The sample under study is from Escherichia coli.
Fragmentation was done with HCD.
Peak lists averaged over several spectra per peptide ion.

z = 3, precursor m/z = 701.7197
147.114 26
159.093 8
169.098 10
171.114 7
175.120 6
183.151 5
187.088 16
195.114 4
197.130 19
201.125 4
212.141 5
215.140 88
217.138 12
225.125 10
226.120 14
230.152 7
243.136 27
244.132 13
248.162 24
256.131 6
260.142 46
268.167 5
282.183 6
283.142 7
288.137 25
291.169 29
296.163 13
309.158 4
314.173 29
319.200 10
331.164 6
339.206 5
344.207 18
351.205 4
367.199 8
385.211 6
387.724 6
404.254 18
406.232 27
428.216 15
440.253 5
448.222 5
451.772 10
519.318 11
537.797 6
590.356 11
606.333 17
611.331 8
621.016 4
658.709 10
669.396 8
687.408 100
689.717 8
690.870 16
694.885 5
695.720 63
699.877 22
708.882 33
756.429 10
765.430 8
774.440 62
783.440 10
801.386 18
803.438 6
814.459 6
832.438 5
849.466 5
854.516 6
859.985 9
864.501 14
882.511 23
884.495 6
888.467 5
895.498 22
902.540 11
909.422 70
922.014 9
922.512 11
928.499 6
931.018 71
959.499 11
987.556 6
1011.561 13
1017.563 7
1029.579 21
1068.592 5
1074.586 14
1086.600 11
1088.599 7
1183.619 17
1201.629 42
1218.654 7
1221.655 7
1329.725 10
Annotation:
mz,ion
147.11,y1 +K
248.16,y2 +T
319.20,y3 +A
406.23,y4 +S
519.32,y5 +I
590.36,y6 +A
687.41,y7 +P
344.21,y7(2+)
774.44,y8 +S
387.72,y8(2+)
902.54,y9 +K
451.77,y9(2+)
1017.56,y10 +D
1074.59,y11 +G
537.80,y11(2+)
1221.66,y12 +F
611.33,y12(2+)
803.44,y15(2+) +REV
859.99,y16(2+) +I
895.50,y17(2+) +A
931.02,y18(2+) +A
621.02,y18(3+)
987.56,y19(2+) +L
658.71,y19(3+)
243.14,b2 +EL
314.17,b3 +A
385.21,b4 +A
783.44,b7 +IRE
882.51,b8 +V
1029.58,b9 +F
1086.60,b10 +G
1201.63,b11 +D
1329.73,b12 +K
708.88,b13(2+) +S
849.47,b16(2+) +PAI
928.50,b18(2+) +SA
230.15,y2-H2O
669.40,y7-H2O
756.43,y8-H2O
922.01,y18-H2O(2+)
922.51,y18-NH3(2+)
225.13,b2-H2O
296.16,b3-H2O
367.20,b4-H2O
765.43,b7-H2O
864.50,b8-H2O
1011.56,b9-H2O
1068.59,b10-H2O
1183.62,b11-H2O
699.88,b13-H2O(2+)
215.14,a2
854.52,a8
695.72,precursor-H2O(3+)
169.10,internal PA
201.13,internal IS
244.13,internal DK
256.13,internal SPA
282.18,internal PAI
331.16,internal DKS
428.22,internal DKSP
440.25,internal PAISA
448.22,internal FGDK
First choice: ELAAIREVFGDKSPAISATK [99%]
Elemental formula: C93H155N25O30; Matched intensity: 72%; From protein: 3-oxoacyl-[acyl-carrier-protein] synthase 1 (fabB, P0A953); Order not shown by the fragments: R6-E7